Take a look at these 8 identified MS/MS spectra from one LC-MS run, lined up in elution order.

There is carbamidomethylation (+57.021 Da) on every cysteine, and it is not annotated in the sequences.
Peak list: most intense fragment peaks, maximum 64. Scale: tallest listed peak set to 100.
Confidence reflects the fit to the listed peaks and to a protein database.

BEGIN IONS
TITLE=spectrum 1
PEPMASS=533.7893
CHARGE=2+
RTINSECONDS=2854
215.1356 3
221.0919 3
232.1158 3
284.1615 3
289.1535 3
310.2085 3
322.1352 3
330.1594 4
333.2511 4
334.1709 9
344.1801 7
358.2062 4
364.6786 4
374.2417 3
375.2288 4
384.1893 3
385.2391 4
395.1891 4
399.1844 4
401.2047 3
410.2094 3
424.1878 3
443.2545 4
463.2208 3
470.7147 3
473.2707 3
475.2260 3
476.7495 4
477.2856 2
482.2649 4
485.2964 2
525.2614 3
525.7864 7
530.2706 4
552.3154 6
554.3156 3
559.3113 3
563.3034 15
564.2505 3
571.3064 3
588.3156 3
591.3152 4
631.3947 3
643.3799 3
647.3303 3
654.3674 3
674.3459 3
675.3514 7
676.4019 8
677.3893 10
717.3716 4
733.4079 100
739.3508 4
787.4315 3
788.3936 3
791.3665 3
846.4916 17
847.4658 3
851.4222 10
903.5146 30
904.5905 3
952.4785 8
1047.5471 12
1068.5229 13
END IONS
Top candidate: YGIGLTEVSK
Conf.: probable
Precursor error: -6.2 ppm; Taxon: Flavobacterium johnsoniae
Labelled peaks:
- y_7, 733.4079
- y_9, 903.5146
- y_8, 846.4916
- y_5, 563.3034
- int(LTE), 344.1801
- y_7-H2O++, 358.2062
- y_9-H2O++, 443.2545
- b_2, 221.0919
- int(GLTE), 401.2047

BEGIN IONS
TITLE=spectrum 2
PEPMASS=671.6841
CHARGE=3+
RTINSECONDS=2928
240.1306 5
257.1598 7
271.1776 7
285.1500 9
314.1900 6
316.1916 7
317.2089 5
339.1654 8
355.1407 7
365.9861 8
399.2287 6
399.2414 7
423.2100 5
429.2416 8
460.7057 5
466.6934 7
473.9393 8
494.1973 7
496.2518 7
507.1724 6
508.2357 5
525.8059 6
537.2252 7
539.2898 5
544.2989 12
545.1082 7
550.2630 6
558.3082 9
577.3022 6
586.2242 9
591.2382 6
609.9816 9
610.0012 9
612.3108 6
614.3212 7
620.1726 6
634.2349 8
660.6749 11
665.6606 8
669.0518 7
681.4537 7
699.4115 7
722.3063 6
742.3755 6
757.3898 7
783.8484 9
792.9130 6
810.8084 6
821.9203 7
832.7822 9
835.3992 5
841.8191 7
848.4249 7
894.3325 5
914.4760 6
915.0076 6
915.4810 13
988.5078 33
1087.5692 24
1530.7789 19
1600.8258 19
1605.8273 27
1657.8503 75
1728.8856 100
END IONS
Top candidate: GQVAGAQSNLVNAEEELKR
Conf.: probable
Precursor error: +0.9 ppm; Taxon: Flavobacterium johnsoniae
Labelled peaks:
- y_16, 1728.8856
- y_15, 1657.8503
- y_8, 988.5078
- y_9, 1087.5692
- y_14, 1600.8258
- y_9++, 544.2989
- b_4-NH3, 339.1654
- a_3, 257.1598
- y_17++, 914.4760
- b_7, 612.3108

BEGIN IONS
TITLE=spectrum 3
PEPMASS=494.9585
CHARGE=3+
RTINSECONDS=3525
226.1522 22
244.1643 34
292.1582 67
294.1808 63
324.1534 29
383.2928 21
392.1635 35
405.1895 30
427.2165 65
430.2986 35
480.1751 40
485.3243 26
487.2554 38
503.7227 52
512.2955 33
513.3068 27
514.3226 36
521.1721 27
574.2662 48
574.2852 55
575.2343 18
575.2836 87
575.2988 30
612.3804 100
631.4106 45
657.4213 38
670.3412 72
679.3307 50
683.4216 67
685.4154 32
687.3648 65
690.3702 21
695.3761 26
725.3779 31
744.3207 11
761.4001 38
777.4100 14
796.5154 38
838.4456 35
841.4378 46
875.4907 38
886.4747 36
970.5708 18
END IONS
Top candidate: RATAIVAILSENPK
Conf.: confident
Precursor error: -2.0 ppm; Taxon: Flavobacterium johnsoniae
Labelled peaks:
- b_6, 612.3804
- y_6-NH3, 670.3412
- b_7, 683.4216
- y_6, 687.3648
- y_5, 574.2852
- b_8, 796.5154
- y_4, 487.2554
- y_2, 244.1643
- b_5, 513.3068
- a_5, 485.3243
- y_9, 970.5708

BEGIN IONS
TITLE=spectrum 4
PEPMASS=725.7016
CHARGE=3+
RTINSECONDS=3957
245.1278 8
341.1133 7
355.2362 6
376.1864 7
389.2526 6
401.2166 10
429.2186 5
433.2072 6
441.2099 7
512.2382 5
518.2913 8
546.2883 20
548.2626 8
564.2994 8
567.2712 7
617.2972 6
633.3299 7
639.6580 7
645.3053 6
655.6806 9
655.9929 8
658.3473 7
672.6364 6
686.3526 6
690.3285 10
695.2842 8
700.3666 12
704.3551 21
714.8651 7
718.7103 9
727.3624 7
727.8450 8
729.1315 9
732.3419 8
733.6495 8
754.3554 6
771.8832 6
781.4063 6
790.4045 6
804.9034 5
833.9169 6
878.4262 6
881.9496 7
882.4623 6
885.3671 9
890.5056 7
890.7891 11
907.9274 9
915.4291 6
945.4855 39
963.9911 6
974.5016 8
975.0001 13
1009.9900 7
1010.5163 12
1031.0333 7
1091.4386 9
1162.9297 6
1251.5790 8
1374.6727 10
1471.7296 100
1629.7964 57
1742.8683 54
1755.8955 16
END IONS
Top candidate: GVEFLSAPPHTYYQAIPER
Conf.: probable
Precursor error: +1.5 ppm
Labelled peaks:
- y_12, 1471.7296
- y_14, 1629.7964
- y_15, 1742.8683
- y_16++, 945.4855
- b_7, 704.3551
- b_5, 546.2883
- y_11, 1374.6727
- y_3, 401.2166
- y_12-NH3++, 727.8450
- a_5, 518.2913
- y_12-H2O++, 727.3624
- b_6, 633.3299
- int(VEF), 376.1864
- y_17++, 1009.9900
- b_7-H2O, 686.3526
- b_4, 433.2072
- y_13++, 771.8832

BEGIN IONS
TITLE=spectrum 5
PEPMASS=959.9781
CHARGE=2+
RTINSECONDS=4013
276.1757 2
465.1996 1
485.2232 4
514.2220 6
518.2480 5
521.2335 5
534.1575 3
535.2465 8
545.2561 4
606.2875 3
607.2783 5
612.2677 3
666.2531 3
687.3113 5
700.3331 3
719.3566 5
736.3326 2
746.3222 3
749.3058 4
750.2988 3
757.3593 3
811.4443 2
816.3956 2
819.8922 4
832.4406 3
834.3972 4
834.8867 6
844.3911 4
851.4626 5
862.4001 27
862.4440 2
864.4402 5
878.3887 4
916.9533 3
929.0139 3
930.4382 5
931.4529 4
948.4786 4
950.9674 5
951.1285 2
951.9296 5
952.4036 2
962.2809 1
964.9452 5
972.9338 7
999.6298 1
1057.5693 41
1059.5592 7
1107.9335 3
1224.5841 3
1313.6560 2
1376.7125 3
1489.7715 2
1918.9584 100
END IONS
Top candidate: VVDSSGM[Oxidation]GIPGAIIASSDAR
Conf.: probable
Precursor error: -2.6 ppm
Labelled peaks:
- parent, 1918.9584
- y_11, 1057.5693
- b_9, 862.4001
- y_5, 535.2465
- y_7, 719.3566
- parent-H2O++, 950.9674
- b_6, 545.2561
- b_8, 749.3058
- a_9, 834.3972
- b_9-H2O, 844.3911
- y_6, 606.2875
- y_8, 832.4406
- b_14, 1313.6560

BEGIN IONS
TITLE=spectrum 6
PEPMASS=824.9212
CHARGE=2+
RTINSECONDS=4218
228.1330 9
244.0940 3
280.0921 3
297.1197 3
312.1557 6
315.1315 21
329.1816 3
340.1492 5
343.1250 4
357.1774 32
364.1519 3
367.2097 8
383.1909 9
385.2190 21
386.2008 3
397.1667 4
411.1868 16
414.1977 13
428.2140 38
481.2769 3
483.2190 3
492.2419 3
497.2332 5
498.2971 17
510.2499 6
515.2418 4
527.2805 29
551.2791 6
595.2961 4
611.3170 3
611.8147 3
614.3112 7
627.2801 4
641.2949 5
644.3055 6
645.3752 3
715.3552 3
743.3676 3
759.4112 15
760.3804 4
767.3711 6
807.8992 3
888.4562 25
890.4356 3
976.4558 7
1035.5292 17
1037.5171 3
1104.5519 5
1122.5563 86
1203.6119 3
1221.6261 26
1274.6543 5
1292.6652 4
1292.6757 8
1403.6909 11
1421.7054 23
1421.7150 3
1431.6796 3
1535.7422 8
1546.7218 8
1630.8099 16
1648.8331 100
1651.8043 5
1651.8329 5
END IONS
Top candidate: LNEAVSFENFLHTK
Conf.: confident
Precursor error: +1.3 ppm
Labelled peaks:
- parent, 1648.8331
- y_9, 1122.5563
- b_4, 428.2140
- b_3, 357.1774
- b_5, 527.2805
- y_10, 1221.6261
- y_7, 888.4562
- y_12, 1421.7054
- int(NEA), 315.1315
- y_3, 385.2190
- y_8, 1035.5292
- y_4, 498.2971
- b_4-NH3, 411.1868
- y_6, 759.4112
- int(NEAV), 414.1977
- y_12-H2O, 1403.6909
- b_2, 228.1330
- y_13, 1535.7422
- y_3-H2O, 367.2097
- b_6, 614.3112
- b_5-NH3, 510.2499
- y_9-H2O, 1104.5519
- y_11-H2O, 1274.6543
- b_3-NH3, 340.1492
- y_11, 1292.6652
- int(NEA-H2O), 297.1197
- a_3, 329.1816
- b_8, 890.4356
- int(SFE), 364.1519
- int(NE), 244.0940
- b_7-H2O, 743.3676
- y_5, 645.3752
- y_10++ iso1, 611.8147
- y_4-NH3, 481.2769
- y_10-H2O, 1203.6119
- y_10++, 611.3170

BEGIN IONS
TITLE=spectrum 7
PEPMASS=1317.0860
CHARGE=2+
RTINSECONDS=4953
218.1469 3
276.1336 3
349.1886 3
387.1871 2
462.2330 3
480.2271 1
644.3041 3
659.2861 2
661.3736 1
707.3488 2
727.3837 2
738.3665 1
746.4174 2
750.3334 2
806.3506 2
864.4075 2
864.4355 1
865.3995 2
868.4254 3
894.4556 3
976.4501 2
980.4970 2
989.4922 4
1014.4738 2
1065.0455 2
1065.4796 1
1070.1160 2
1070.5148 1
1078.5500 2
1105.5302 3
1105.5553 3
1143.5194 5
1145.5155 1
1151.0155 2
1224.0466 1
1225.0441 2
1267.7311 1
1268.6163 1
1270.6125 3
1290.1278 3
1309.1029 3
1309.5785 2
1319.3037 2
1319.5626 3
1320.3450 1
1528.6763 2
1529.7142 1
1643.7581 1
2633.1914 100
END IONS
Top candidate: SVFQQCLELYPMDEWNLMMAK
Conf.: probable
Precursor error: -9.9 ppm; Taxon: Flavobacterium johnsoniae
Labelled peaks:
- parent, 2633.1914
- b_9, 1105.5302
- y_3, 349.1886
- b_4, 462.2330
- y_2, 218.1469
- y_12, 1528.6763
- y_6, 707.3488
- b_6, 750.3334
- y_4, 480.2271
- b_10, 1268.6163
- y_19++, 1224.0466

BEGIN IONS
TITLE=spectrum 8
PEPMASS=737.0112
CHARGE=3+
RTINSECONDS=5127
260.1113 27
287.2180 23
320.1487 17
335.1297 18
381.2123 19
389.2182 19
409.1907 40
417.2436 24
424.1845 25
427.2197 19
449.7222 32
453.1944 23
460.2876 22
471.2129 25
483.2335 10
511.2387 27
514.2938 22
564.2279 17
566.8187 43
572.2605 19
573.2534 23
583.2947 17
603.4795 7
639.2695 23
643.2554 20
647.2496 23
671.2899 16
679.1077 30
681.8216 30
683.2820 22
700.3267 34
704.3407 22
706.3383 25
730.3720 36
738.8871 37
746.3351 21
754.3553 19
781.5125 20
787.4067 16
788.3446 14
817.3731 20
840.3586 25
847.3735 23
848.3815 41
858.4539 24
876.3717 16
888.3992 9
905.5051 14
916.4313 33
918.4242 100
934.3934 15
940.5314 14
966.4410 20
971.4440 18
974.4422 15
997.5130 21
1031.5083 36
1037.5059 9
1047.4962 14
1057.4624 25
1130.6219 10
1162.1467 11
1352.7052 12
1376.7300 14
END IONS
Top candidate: IFQVDPSEMMLAFQYMMK
Conf.: confident
Precursor error: -0.4 ppm
Labelled peaks:
- y_7, 918.4242
- y_3, 409.1907
- y_8, 1031.5083
- y_5, 700.3267
- b_8, 916.4313
- y_6, 847.3735
- y_9-NH3++, 573.2534
- y_5-NH3, 683.2820
- y_12-H2O++, 746.3351
- y_16-NH3++, 966.4410
- b_3, 389.2182
- y_4, 572.2605
- b_7, 787.4067
- b_9, 1047.4962

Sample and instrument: Organism: Flavobacterium johnsoniae. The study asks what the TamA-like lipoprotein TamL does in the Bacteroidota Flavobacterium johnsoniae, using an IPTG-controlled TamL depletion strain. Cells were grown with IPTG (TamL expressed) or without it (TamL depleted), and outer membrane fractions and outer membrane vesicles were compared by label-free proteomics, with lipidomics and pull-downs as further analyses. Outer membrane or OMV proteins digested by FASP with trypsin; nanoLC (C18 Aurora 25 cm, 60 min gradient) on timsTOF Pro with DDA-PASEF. Recorded for this sample: medium: CYE medium. Proteolysis: trypsin. What were the spectra measured on? timsTOF Pro.